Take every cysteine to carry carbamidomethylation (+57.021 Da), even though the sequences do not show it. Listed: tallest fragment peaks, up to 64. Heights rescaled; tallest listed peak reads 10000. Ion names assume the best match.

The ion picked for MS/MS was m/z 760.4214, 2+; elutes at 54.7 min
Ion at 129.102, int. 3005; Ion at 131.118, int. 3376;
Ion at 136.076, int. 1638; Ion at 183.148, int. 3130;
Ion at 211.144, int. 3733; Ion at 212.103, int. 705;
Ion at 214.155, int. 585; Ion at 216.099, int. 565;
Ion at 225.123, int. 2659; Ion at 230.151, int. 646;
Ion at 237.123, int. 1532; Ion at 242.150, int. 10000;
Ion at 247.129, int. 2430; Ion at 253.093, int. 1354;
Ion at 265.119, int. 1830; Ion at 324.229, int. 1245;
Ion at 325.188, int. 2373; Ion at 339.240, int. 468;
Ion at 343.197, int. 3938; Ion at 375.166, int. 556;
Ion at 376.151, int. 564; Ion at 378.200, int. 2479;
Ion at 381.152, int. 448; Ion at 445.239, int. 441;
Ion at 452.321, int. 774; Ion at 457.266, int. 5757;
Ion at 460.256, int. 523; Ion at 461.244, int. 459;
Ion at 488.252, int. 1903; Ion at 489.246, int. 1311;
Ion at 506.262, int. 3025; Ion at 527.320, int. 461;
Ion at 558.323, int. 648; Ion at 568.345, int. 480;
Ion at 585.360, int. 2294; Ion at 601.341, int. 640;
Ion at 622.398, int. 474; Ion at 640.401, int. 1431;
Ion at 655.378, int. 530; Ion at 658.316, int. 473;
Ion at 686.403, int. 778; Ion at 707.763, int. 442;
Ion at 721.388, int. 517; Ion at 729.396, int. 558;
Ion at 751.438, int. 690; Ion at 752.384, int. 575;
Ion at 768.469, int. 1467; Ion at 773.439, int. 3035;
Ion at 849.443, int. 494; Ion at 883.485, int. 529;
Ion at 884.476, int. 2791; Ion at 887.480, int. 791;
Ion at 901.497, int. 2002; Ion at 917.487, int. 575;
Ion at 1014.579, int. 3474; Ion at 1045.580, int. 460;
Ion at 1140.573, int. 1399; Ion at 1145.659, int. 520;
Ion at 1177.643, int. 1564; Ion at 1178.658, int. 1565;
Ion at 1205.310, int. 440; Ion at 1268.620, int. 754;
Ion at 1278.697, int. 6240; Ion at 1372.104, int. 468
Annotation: 136.076 [imm Y], 183.148 [PI-CO internal], 211.144 [PI internal], 214.155 [a(2)+], 216.099 [QS internal], 225.123 [b(2)-NH3+], 230.151 [TK internal], 237.123 [TY-CO internal], 242.150 [b(2)+], 247.129 [y(2)+], 265.119 [TY internal], 324.229 [PII internal], 325.188 [b(3)-H2O+], 339.240 [KPI internal], 343.197 [b(3)+], 378.200 [TYL internal], 445.239 [QSTK internal], 452.321 [KPII internal], 457.266 [y(4)+], 488.252 [b(4)-H2O+], 506.262 [b(4)+], 585.360 [y(5)+], 601.341 [b(5)-H2O+], 686.403 [y(6)+], 729.396 [b(6)-H2O+], 773.439 [y(7)+], 883.485 [y(8)-H2O+], 884.476 [y(8)-NH3+], 901.497 [y(8)+], 1014.579 [y(9)+], 1177.643 [y(10)+], 1278.697 [y(11)+]
Proposed sequence: IQTYLQSTKPIID
Probability correct: 0.99
Could also be: nothing close
Modifications: none
Mass error: -0.7 ppm
Precursor neutral mass: 1518.828 Da

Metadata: Material from Homo sapiens was analysed. The method of fragmentation was HCD.